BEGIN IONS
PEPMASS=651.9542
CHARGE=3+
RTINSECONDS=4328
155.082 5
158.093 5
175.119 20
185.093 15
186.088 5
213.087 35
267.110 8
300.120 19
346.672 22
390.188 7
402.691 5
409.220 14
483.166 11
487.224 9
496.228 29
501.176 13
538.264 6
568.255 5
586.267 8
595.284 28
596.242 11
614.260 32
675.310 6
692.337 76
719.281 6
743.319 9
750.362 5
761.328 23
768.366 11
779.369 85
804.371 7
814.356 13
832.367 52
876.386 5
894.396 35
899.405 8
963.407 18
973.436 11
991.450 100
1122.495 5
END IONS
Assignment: EHSM(+15.99)IFAMPDSPGEFSR (almost certain)
Calculated mass: 1952.8397 Da
Precursor mass error: +0.6 ppm
Intensity explained: 95%
Bond coverage: 13 of 16
Protein's organism: Chlamydomonas reinhardtii
Ions assigned: y(9) at 991.450, y(7) at 779.369, y(6) at 692.337, b(7) at 832.367, y(8) at 894.396, int(PD) at 213.087, b(5) at 614.260, y(9)++ at 496.228, y(5) at 595.284, b(6) at 761.328, y(6)++ at 346.672, y(1) at 175.119, int(PDS) at 300.120, b(8) at 963.407, int(SP) at 185.093, y(3) at 409.220, b(4) at 501.176, b(7)-H2O at 814.356, b(4)-H2O at 483.166, y(9)-H2O at 973.436, b(7)-CH4SO at 768.366, b(6)-H2O at 743.319, y(9)-H2O++ at 487.224, b(2) at 267.110, b(8)-CH4SO at 899.405, a(5) at 586.267, a(7) at 804.371, y(7)++ at 390.188, y(4) at 538.264, y(6)-NH3 at 675.310, y(10) at 1122.495, y(1)-NH3 at 158.093, int(PG) at 155.082, y(8)-H2O at 876.386

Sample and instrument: The analysed material came from Chlamydomonas reinhardtii. Peptides were generated by digestion with trypsin. Which instrument? Orbitrap Exploris 480.